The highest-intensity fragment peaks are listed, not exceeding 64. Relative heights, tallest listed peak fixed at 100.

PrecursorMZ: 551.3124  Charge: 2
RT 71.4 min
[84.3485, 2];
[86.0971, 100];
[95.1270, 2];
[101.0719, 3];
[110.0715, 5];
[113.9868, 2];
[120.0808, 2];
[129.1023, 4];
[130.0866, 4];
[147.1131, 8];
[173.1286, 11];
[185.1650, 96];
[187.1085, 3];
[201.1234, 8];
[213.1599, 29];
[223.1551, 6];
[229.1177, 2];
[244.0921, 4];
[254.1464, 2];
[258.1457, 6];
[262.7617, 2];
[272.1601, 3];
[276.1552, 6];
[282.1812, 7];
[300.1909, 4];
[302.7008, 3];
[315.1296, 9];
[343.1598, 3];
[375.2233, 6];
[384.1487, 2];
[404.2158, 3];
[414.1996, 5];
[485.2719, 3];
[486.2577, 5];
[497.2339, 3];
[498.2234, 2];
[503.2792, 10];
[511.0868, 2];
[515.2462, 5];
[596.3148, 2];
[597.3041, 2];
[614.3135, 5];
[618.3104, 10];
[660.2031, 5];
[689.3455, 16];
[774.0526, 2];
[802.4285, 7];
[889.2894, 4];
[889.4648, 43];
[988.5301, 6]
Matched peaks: 147.1131 y1; 276.1552 y2; 375.2233 y3; 503.2792 y4; 618.3104 y5; 689.3455 y6; 802.4285 y7; 889.4648 y8; 988.5301 y9; 213.1599 b2; 300.1909 b3; 129.1023 y1-H2O; 130.0866 y1-NH3; 258.1457 y2-H2O; 485.2719 y4-H2O; 486.2577 y4-NH3; 282.1812 b3-H2O; 185.1650 a2; 173.1286 internal SL-CO; 187.1085 internal VS; 201.1234 internal SL; 229.1177 internal VE; 244.0921 internal DQ; 272.1601 internal SLA; 315.1296 internal ADQ; 343.1598 internal DQV; 414.1996 internal ADQV; 86.0971 L/I immonium; 101.0719 Q immonium
Possible sequences:
  IVSLADQVEK (prob. 0.99)
Formula: C48H84N12O17; Monoisotopic mass: 1100.6077 Da; Precursor error: +2.3 ppm; Share of listed intensity explained: 87%; Bond coverage: 9 of 9; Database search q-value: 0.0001; From protein: Protein disulfide-isomerase 1 (pdi-1, Q17967); Location: 317-326; Species: Caenorhabditis elegans

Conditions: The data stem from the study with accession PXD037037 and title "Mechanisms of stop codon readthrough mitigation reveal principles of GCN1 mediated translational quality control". The study's record names Caenorhabditis elegans and Homo sapiens. The proteins underwent trypsin digestion. Mass spectrometer Q Exactive HF, fragmentation HCD.